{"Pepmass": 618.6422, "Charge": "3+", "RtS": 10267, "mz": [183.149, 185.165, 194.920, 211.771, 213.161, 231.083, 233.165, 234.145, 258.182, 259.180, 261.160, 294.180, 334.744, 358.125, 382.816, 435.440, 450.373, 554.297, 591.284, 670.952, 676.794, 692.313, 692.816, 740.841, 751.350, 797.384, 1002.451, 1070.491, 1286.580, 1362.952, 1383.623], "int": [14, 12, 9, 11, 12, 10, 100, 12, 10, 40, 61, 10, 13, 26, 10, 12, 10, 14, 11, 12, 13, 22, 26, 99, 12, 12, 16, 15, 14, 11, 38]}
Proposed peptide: IFLPPTDSPFYPYFK with a sodium ion in place of a proton (+21.982 Da) (unlocalised), weak
Precursor neutral mass: 1852.905 Da
What each peak is:
233.165,a(2)
261.160,b(2)
294.180,y(2)
554.297,y(4)
692.313,y(11)^2
692.816,y(11)^2 13C
740.841,y(12)^2
797.384,y(13)^2
1286.580,y(10)
1383.623,y(11)

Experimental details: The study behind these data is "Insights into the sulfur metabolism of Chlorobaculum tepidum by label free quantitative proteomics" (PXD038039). The sample was prepared from Chlorobaculum tepidum TLS. Cleaved with trypsin. Fragmentation = HCD.